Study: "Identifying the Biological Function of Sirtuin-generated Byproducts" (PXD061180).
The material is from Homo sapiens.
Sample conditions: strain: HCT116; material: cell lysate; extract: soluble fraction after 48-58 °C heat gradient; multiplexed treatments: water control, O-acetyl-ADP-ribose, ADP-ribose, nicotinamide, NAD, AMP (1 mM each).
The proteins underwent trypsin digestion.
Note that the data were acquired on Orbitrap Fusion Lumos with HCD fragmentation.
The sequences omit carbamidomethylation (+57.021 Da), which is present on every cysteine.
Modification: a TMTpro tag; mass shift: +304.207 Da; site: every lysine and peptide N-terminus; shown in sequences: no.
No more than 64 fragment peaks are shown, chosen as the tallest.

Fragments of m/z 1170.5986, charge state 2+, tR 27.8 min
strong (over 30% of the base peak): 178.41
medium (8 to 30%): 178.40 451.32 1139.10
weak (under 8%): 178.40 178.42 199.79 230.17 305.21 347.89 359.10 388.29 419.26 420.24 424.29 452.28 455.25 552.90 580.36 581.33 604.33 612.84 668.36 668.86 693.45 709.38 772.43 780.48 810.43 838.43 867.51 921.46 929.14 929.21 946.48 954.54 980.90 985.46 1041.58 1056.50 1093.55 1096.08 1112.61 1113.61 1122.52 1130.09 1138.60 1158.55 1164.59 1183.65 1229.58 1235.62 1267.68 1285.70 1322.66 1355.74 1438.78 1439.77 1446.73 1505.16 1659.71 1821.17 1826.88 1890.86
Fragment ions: 451.32 -> y1 +K | 580.36 -> y2 +E | 693.45 -> y3 +L | 780.48 -> y4 +S | 867.51 -> y5 +S | 954.54 -> y6 +S | 1041.58 -> y7 +S | 1112.61 -> y8 +A | 1183.65 -> y9 +A | 1355.74 -> y11 +AT | 452.28 -> b1 +F | 581.33 -> b2 +E | 709.38 -> b3 +Q | 838.43 -> b4 +E | 985.46 -> b5 +M(ox) | 1056.50 -> b6 +A | 1267.68 -> y10-NH3 | 1438.78 -> y12-CH4SO | 921.46 -> b5-CH4SO | 1093.55 -> b7-CH4SO | 1164.59 -> b8-CH4SO | 1235.62 -> b9-CH4SO | 1322.66 -> b10-CH4SO | 424.29 -> a1 | 810.43 -> a4 | 1138.60 -> parent-CH4SO++ | 305.21 -> intact tag | 1113.61 -> y8 isotope | 1439.77 -> y12-CH4SO isotope
Peptide candidates:
1. FEQEM(ox)ATAASSSSLEK | confident, 99%
Molecular formula: C87[13C]14H164N20[15N]4O36S
Calculated monoisotopic mass: 2339.1812 Da
Precursor error: +0.6 ppm
Matched intensity: 29%
Observed mass: 2339.183 Da
Cleavage: one end was not made by the enzyme